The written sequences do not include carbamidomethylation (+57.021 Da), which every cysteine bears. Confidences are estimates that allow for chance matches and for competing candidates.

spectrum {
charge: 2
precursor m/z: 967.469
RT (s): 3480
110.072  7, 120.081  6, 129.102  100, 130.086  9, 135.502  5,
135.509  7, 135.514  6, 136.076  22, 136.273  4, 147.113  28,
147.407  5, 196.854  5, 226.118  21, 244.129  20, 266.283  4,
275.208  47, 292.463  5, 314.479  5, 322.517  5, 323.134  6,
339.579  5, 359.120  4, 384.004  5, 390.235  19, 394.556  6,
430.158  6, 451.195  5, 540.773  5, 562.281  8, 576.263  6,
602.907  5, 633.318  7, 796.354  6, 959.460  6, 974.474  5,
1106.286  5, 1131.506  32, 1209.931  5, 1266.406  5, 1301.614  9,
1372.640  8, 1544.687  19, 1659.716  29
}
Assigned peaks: [(147.11, "y1 +K"), (275.21, "y2 +K"), (390.24, "y3 +D"), (562.28, "y5 +GD"), (633.32, "y6 +A"), (1131.51, "b9"), (1301.61, "b11 +VA"), (1372.64, "b12 +A"), (1544.69, "b14 +GD"), (1659.72, "b15 +D"), (129.10, "y1-H2O"), (130.09, "y1-NH3"), (244.13, "int. DK"), (359.12, "int. AGDD"), (136.08, "imm Y")]
Peptide: GDYYRYLAEVAAGDDKK
Conf.: very likely
Mods: none | Calculated mass: 1932.9218 Da | Backbone bonds with an ion: 6 of 16 | Protein: 14-3-3 protein zeta/delta (Ywhaz, P63101) | Protein's organism: Mus musculus | Precursor neutral mass: 1932.923 Da

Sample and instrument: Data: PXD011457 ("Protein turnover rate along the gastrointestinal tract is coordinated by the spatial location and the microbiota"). The specimen is from Mus musculus. Experimental condition: fraction: SAX fraction pH 3. Peptides were produced with trypsin as the protease. Fragmented using HCD.